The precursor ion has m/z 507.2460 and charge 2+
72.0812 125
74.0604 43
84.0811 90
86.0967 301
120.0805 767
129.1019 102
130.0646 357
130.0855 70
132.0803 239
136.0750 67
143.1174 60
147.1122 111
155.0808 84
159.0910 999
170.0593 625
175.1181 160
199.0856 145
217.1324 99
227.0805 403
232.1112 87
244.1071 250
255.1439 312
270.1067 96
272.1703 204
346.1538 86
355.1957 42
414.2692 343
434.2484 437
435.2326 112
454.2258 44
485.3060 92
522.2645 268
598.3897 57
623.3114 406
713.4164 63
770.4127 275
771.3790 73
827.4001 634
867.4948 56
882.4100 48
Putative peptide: WGFTSYPR
Probability: 0.99
Alternatives: -
PTMs: none | Formula: C49H64N12O12 | Calculated monoisotopic mass: 1012.4767 Da | Mass error: +0.8 ppm | Matched intensity: 48% | Measured neutral mass: 1012.477 Da | Order taken from the database: none
Annotated peaks: immonium T at 74.0604, immonium F at 120.0805, immonium Y at 136.0750, immonium W at 159.0910, y1 at 175.1181, b2 at 244.1071, y2-17 at 255.1439, y2 at 272.1703, y3 at 435.2326, y4 at 522.2645, y5 at 623.3114, y7 at 827.4001

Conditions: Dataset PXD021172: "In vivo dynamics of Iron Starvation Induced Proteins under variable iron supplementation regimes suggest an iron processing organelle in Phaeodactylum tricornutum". The sample was obtained from Phaeodactylum tricornutum. The sample: material: cells. Peptides were generated by digestion with trypsin. Note that the instrument was Q Exactive Plus.